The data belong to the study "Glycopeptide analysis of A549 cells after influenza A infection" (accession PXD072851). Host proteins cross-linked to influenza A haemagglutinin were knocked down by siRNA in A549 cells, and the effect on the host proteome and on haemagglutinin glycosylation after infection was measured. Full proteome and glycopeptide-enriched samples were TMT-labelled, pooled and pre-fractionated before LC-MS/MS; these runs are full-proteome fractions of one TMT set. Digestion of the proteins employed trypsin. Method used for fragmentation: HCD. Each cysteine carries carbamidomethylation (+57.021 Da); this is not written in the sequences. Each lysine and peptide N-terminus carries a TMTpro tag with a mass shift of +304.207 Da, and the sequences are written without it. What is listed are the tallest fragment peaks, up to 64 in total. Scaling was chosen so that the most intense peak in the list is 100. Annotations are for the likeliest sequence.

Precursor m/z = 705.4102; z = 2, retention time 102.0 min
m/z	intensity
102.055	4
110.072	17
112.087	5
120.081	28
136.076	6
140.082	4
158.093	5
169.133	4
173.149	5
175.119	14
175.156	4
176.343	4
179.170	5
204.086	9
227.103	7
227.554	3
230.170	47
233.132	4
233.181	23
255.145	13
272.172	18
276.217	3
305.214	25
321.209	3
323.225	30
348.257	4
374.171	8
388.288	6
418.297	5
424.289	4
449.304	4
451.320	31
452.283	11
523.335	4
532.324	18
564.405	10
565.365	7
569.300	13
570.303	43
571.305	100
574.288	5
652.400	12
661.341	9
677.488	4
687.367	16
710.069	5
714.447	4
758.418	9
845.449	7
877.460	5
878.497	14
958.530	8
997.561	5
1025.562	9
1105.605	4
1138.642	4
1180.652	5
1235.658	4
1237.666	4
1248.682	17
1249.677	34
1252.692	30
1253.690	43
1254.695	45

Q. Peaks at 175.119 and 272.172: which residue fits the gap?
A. Observed 97.053, residue mass 97.053, matched to proline (P).

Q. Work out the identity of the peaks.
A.
175.119: y1
272.172: y2
532.324: y4
758.418: y6
845.449: y7
958.530: y8
452.283: b1
565.365: b2
652.400: b3
878.497: b5
1025.562: b6
1138.642: b7
158.093: y1-17
255.145: y2-17
424.289: a1
997.561: a6
374.171: internal-PEF
102.055: E immonium
112.087: R-17 immonium
120.081: F immonium
305.214: cleaved tag

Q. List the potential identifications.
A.
1. FLSPEFIPR 0.99

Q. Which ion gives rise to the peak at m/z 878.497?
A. m/z 878.497 is due to b5, that is, the first 5 residues (FLSPE), charge 1+.

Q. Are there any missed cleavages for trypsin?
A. None.